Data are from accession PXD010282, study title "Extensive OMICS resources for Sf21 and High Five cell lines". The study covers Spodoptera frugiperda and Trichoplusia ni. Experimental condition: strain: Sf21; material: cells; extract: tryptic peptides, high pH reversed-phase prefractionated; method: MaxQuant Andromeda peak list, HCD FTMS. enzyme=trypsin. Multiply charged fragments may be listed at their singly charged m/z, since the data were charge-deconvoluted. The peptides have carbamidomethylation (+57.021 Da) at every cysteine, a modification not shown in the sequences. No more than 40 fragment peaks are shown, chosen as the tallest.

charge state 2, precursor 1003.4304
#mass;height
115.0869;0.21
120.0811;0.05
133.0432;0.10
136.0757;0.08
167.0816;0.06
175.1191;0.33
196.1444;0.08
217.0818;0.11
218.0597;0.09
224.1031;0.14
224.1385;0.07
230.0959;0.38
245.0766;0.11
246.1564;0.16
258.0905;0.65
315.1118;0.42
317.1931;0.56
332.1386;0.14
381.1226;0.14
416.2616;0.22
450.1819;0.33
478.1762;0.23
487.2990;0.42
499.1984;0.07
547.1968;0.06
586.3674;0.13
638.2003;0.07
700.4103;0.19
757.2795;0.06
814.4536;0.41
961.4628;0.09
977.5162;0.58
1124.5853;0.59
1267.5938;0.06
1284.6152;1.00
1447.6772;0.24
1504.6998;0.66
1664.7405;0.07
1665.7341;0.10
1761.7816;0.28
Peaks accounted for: 1284.62: y11, 1504.70: y13, 258.09: PC internal, 1124.59: y10, 977.52: y9, 317.19: y3, 487.30: y5, 315.11: PCG internal, 814.45: y8, 230.10: PC-CO internal, 175.12: y1, 1761.78: y15, 1447.68: y12, 478.18: PCGY internal, 416.26: y4, 700.41: y7, 246.16: y2, 381.12: CGY internal, 586.37: y6, 245.08: b2, 217.08: a2, 133.04: immonium C(cam), 1665.73: y14 iso1, 218.06: CG internal, 136.08: immonium Y, 1664.74: y14, 1267.59: y11-NH3, 120.08: immonium F
Interpretation: DEPCGYCFYNNVAVAAR
Confidence in the match: 0.99
Calculated monoisotopic mass: 2004.8458 Da | Precursor error: +0.2 ppm | Intensity explained: 86% | Cleavages seen: 15 of 16 | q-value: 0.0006 | Species: Spodoptera frugiperda | Measured neutral mass: 2004.846 Da | Order not fixed by the main ion series: D1-E2